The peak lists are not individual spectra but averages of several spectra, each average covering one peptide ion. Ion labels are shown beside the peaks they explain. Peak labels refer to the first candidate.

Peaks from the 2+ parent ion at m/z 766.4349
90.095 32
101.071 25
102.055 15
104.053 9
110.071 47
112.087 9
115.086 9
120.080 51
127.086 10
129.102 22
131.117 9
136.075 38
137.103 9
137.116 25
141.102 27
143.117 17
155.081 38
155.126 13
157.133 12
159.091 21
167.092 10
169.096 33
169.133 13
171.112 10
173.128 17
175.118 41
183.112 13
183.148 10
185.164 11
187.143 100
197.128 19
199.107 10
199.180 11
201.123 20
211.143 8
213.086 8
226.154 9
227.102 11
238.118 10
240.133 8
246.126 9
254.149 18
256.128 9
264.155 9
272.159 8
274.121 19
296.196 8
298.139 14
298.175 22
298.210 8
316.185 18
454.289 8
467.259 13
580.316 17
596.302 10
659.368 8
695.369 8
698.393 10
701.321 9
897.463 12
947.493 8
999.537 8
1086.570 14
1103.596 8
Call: unknown

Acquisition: This sample is of Escherichia coli origin. Precursor fragmentation: HCD.